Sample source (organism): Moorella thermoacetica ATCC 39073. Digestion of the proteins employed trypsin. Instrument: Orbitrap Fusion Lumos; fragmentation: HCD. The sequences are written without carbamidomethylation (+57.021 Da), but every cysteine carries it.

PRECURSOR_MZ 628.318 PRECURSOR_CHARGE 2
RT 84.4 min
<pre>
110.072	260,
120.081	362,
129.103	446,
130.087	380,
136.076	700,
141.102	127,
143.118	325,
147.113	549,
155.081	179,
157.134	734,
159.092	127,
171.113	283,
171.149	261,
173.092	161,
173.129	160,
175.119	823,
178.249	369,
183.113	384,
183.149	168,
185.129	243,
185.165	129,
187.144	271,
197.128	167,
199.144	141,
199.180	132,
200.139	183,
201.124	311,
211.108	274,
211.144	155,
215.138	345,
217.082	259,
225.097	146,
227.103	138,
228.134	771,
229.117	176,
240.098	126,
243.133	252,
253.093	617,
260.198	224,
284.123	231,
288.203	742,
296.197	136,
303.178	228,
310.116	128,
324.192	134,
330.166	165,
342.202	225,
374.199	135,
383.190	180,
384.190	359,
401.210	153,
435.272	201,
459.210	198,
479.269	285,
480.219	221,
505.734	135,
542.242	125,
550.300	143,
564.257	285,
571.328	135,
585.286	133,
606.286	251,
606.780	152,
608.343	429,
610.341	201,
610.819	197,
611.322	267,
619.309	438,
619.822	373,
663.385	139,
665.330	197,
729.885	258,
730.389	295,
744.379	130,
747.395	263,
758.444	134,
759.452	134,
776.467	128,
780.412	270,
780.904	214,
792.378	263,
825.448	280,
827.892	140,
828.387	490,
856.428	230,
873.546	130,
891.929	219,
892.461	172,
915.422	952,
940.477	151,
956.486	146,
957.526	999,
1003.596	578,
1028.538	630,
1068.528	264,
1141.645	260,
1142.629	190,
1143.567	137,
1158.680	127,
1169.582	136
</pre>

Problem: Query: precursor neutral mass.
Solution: Neutral mass: 1254.621 Da; formula: (m/z − 1.00728) × 2.

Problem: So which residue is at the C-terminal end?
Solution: Arginine, i.e. R.

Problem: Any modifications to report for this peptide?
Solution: Affirmative: deamidation on N6.

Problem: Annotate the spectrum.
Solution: 175.119 y1, 288.203 y2, 435.272 y3, 550.300 y4, 665.330 y5, 828.387 y6, 915.422 y7, 228.134 b2, 211.108 b2-NH3, 324.192 b3-NH3, 200.139 a2, 619.309 parent-H2O²⁺, 120.081 imm F, 136.076 imm Y

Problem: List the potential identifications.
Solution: LNISYN(+0.98)DFIR
Assignment confidence: 99%
Lower-ranked matches: none found